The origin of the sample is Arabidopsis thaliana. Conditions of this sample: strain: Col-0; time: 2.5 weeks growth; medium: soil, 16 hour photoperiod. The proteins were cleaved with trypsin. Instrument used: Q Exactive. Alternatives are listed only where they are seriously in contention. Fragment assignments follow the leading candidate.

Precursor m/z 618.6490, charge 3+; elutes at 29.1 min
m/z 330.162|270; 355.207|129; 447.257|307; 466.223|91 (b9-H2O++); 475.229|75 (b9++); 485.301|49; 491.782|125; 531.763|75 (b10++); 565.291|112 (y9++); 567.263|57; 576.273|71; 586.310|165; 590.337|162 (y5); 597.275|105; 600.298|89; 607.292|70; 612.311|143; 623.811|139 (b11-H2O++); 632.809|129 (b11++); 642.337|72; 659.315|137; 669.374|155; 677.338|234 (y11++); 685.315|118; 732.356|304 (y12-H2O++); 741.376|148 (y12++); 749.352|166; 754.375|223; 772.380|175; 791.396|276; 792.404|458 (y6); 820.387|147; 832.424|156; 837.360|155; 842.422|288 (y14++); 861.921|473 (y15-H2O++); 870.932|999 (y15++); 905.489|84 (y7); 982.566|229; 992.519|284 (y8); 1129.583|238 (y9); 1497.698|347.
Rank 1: LGTTQSHHSLW[+15.9949]FAQPK
Confidence in the match: 90%
PTMs: oxidation on W11
Chemical formula: C84H124N24O24
Monoisotopic mass: 1852.9220 Da
Precursor error: +1.7 ppm
Backbone bonds with an ion: 9 of 15
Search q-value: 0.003
Precursor neutral mass: 1852.925 Da